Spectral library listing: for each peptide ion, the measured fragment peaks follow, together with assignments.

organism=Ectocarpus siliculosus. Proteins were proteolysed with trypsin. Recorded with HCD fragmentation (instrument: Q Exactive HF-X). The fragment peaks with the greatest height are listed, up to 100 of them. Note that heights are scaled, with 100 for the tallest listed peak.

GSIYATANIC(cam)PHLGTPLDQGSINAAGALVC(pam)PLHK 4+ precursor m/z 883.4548
249.160 16 IY-28 internal
258.145 39 b_3
277.155 11 IY internal
284.171 19 y_2
287.135 10 TAN internal
298.177 10
299.171 9 ANI internal
311.171 13
318.147 8
329.183 8
358.172 9 ATAN internal
361.149 14
379.159 9
393.214 15 a_4
400.220 8 TANI internal
421.209 12 b_4
447.225 8
454.229 10 PLDQ internal
464.252 15 a_5
471.256 8
474.236 17 b_5-18
492.243 10 b_5
494.310 56 y_4
528.270 13
545.295 17
575.282 12 b_6-18
617.295 8
646.326 13 b_7-18
654.339 20
668.355 41 y_5
735.394 24
753.409 18
767.423 38 y_6
776.911 10
777.425 11
779.383 8
781.376 9
785.915 8
819.960 9
820.449 10
825.428 8
831.428 10
834.449 11
839.367 9
851.953 37
862.452 9
865.428 10
866.493 20
874.438 17 b_9-17
874.963 15
875.458 22
880.510 33 y_7
896.444 9
907.452 9
916.437 13
937.515 11
951.548 19 y_8
964.465 9
973.513 13
978.483 9
980.498 10
981.501 17
988.014 13 y_19^2
992.476 8
994.551 45
1006.493 8
1008.565 100 y_9
1013.851 8 y_29^3
1016.506 12
1016.994 8
1024.501 8
1037.529 11 y_30^3
1037.850 9
1038.536 14 y_20^2
1060.517 9
1062.615 19
1063.602 9
1065.583 36
1067.016 8
1067.558 15
1072.558 8
1079.603 67 y_10
1086.530 8
1092.547 11
1105.560 8
1119.548 9
1136.608 19
1150.638 30 y_11
1155.543 8
1159.625 19
1206.566 10
1233.640 16
1234.157 10
1240.669 15 y_24^2
1250.666 25
1264.681 54 y_12
1275.647 8
1320.672 11 y_25^2
1377.737 14
1469.785 21
Posterior probability: 0.90

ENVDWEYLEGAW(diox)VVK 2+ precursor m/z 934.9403
129.102 30 y_1-18
130.087 17 y_1-17
136.076 32 imm Y
147.113 40 y_1
159.091 37 imm W
175.087 10
175.119 18
183.056 12
186.125 11 NV-28 internal
199.072 10
200.139 14
212.103 11
214.119 10 NV internal
215.103 12 VD internal
216.099 13 a_2
226.082 56 b_2-18
228.135 18
243.135 13 LE internal
244.093 100 b_2
244.166 29
245.130 11
246.181 25 y_2
274.119 12 DW-28 internal
280.129 15
292.130 10
297.156 36
302.114 17 DW internal
313.151 9
316.129 12 WE internal
318.148 11
325.151 37 b_3-18
340.188 12
341.146 37
341.219 18
343.161 20 b_3
345.250 53 y_3
377.147 10
388.233 14
390.211 15
394.172 10
412.254 15
431.154 15 DWE internal
440.177 35 b_4-18
441.171 10
446.200 9 GAW(diox)V internal
454.229 9
458.187 20 b_4
476.179 12 EGAW(diox) internal
529.319 13
534.260 8
563.318 19 y_4
576.277 29
589.259 12
598.258 9
626.255 17 b_5-18
627.249 11 b_5-17
632.300 8
644.262 12 b_5
645.282 8
675.347 19
681.354 9
691.379 40 y_6
746.382 20
752.322 13
755.303 8 b_6-18
756.287 9 b_6-17
773.304 13 b_6
777.428 13
802.394 9
814.419 10
820.418 40 y_7
847.429 42
860.447 11
917.471 10
926.443 9
946.499 36
948.489 9
1044.522 10
1045.552 13
1046.539 9
1078.550 9 y_9-18
1096.566 58 y_9
1102.585 42
1134.584 11
1173.621 32
1175.614 30
1177.600 10
1207.586 8 y_10-18
1209.599 9
1225.611 39 y_10
1287.625 14
1358.657 21
1395.694 13
1396.690 17
1411.685 23 y_11
1457.735 12
1526.711 33 y_12
1528.740 22
1625.754 9
1626.809 11
Posterior probability: 0.90

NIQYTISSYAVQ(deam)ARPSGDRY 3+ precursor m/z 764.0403
159.092 15
173.092 16
175.120 30
183.113 18
185.165 12
197.129 11
200.140 100 a_2
201.088 25
201.124 12
202.108 20
215.103 13
215.141 17
225.099 15
226.120 15
227.176 11
228.135 32 b_2
233.166 12
235.119 22
242.150 21
243.132 21
260.197 15
283.145 26
311.140 11
338.182 22 y_2
356.191 30 b_3
369.181 17
372.177 12
461.228 12 y_8^2
485.309 36
516.253 11
612.256 16
650.325 13
662.326 11
676.320 11
682.331 20
692.332 13 y_12^2
694.317 12 y_6
700.387 44
705.359 12
706.340 14
711.325 14
732.380 11
735.857 18 y_13^2
746.377 23
754.845 23
755.362 24
755.889 72
775.411 12
778.876 13
779.371 74 y_14^2
804.913 11
805.403 12
826.422 13
827.422 17
834.430 11
835.428 12
835.912 37 y_15^2
858.402 11
885.941 20
886.437 86 y_16^2
891.420 18
892.439 17
900.512 13
904.435 15 y_8-17
911.428 11
917.493 18
918.414 15
936.607 15
938.488 12
939.485 16
942.493 13
946.456 11
950.453 12
959.454 13 y_17-17^2
961.472 11
967.481 25
967.971 95 y_17^2
1005.503 12
1016.480 12
1017.506 18
1019.481 19
1022.996 13 y_18-18^2
1023.494 28 y_18-17^2
1026.494 28
1027.543 21
1031.514 24
1031.998 92 y_18^2
1043.545 21
1044.497 21
1060.502 15
1088.578 13
1140.604 11
1157.608 12
1159.564 18
1181.596 14
1214.576 11
1217.615 14
1227.650 13
1274.587 26
1275.573 15
Posterior probability: 0.95

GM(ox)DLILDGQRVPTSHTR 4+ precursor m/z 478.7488
136.076 16
141.066 18 b_2-64
147.113 24
157.134 6
159.076 6
169.061 6
175.119 21 y_1
185.165 18
186.088 11
187.145 6
188.038 17
199.181 34
201.123 53
202.107 37
204.134 6
205.064 13 b_2
213.160 6
215.139 8
218.150 6
226.119 7
227.175 9
229.118 28
234.178 7
240.098 15
244.093 51
255.145 7
256.093 7 b_3-64
260.197 18
261.157 6
272.172 10
276.167 6 y_2
284.185 17
284.684 24
320.091 19 b_3
325.188 6
329.182 24
334.727 35
342.200 6 DLI internal
345.142 6
353.182 16
360.224 6
365.715 6
375.225 7
380.208 9 y_10^3
384.736 24
412.273 36
413.222 7 y_3
442.278 8
445.612 7
458.229 7
462.252 8
462.748 7 precursor-64^4
471.256 8
482.261 8 b_5-64
485.286 15
486.263 9
488.270 13
496.271 7
499.300 57
504.265 23
526.337 5
557.308 11
559.321 19
569.807 56 y_10^2
576.376 13
585.377 23
597.895 6
599.316 19
600.346 100
603.334 20
610.801 5
618.319 8 y_11-18^2
618.813 7 y_11-17^2
619.828 5
626.385 9
627.320 72 y_11^2
639.312 10
667.828 10
672.398 8
674.857 6 y_12-18^2
675.354 9 y_12-17^2
683.863 77 y_12^2
685.386 21
698.371 25
713.432 10
716.414 9
731.263 7
732.388 7
733.401 7
740.405 30 y_13^2
743.333 11
747.378 8
770.486 6
771.491 7
773.452 18
812.428 12
813.409 9
819.405 6
827.447 5
828.452 9
Posterior probability: 0.99

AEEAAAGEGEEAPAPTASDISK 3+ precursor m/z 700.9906
147.113 4 y_1
155.082 4
169.097 21 AP internal
171.113 7 PT-28 internal
173.092 19 a_2
175.119 6
187.071 17 GE internal
199.108 5 PT internal
201.087 30 b_2
202.108 24
215.498 5
216.123 16
234.145 7 y_2
240.135 4 APA internal
241.082 4 EE-18 internal
244.093 5 GEG internal
258.109 4 AGE internal
259.092 7 EE internal
272.125 7 EAA internal
284.186 9
298.105 5 EGE-18 internal
298.201 8
312.119 6 b_3-18
316.114 8 EGE internal
325.152 4
329.146 4 AAGE internal
330.130 19 b_3
343.163 6 EAAA internal
347.230 6 y_3
373.137 4 GEGE internal
383.154 5 b_4-18
387.151 3 GEEA internal
401.166 14 b_4
409.717 57 y_8^2
414.199 4
416.230 3
417.232 4
427.185 6 EEAP internal
454.192 8 b_5-18
462.256 3 y_4
472.204 30 b_5
485.287 8
486.290 16
490.741 3
493.763 16 y_10^2
498.217 4
500.309 5
502.178 6
511.215 4
543.241 15 b_6
549.290 8 y_5
555.201 5
573.214 12
585.289 7 y_12-17^2
600.262 5 b_7
610.788 5
620.326 15 y_6
626.240 6
639.296 4
640.291 8
644.249 9
647.311 4
647.813 14
656.323 8
656.818 25
669.326 4
669.817 5
678.338 11
691.919 4
697.284 5
711.302 3 b_8-18
715.286 7
721.372 14 y_7
729.304 11 b_8
731.356 4
741.301 3
753.373 4
786.328 6 b_9
795.362 4
800.416 7 y_8-18
806.414 4
818.426 100 y_8
827.362 4
828.380 3
844.341 4
858.415 3
877.093 3
889.464 17 y_9
897.355 5 b_10-18
901.569 3
915.369 12 b_10
968.514 6 y_10-18
976.547 3
986.517 89 y_10
1026.405 6 b_11-18
1044.417 14 b_11
1057.553 11 y_11
1058.570 5
1097.436 3 b_12-18
1115.450 10 b_12
Posterior probability: 0.99